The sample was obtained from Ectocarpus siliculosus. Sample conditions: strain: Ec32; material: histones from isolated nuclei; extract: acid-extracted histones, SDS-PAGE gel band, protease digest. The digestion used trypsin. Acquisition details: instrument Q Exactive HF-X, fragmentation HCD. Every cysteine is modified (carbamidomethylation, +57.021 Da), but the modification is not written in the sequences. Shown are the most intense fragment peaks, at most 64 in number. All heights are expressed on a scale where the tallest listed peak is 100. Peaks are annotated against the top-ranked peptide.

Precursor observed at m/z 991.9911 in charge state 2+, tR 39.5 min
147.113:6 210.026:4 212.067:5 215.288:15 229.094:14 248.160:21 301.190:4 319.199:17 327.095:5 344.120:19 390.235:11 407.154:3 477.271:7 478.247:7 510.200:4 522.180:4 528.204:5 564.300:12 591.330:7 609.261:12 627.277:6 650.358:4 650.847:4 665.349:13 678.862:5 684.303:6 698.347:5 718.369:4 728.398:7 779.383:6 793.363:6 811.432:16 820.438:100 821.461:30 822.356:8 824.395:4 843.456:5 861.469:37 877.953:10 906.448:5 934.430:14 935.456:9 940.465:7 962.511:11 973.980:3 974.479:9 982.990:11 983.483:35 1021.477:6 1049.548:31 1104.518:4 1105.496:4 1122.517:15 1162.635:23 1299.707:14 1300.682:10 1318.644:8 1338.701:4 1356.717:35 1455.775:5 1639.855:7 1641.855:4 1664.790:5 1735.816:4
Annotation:
147.113  y1 +K
248.160  y2 +T
319.199  y3 +A
390.235  y4 +A
477.271  y5 +S
564.300  y6 +S
665.349  y7 +T
861.469  y9 +PV
962.511  y10 +T
1049.548  y11 +S
1162.635  y12 +L
1299.707  y13 +H
650.358  y13^2
1356.717  y14 +G
678.862  y14^2
1455.775  y15 +V
728.398  y15^2
1639.855  y17 +PS
820.438  y17^2
877.953  y18^2 +D
229.094  b2 +NN
344.120  b3 +D
528.204  b5 +PS
627.277  b6 +V
684.303  b7 +G
934.430  b9 +HL
1021.477  b10 +S
1122.517  b11 +T
1318.644  b13 +PV
1664.790  b17
1735.816  b18 +A
301.190  y3-18
843.456  y9-18
1338.701  y14-18
811.432  y17-18^2
212.067  b2-17
327.095  b3-17
510.200  b5-18
609.261  b6-18
1104.518  b11-18
1105.496  b11-17
824.395  b17-17^2
906.448  a9
982.990  precursor-18^2
983.483  precursor-17^2
591.330  int. PSVGHL
Best match: NNDPSVGHLSTPVTSSAATK
Confidence: almost certain
Also possible: -
Mods: none
Formula: C82H135N25O32
Theoretical neutral mass: 1981.9705 Da
Error: -1.4 ppm
Bond coverage: 16 of 19
Species: Ectocarpus siliculosus
Neutral mass: 1981.968 Da
Termini: one end was not made by the enzyme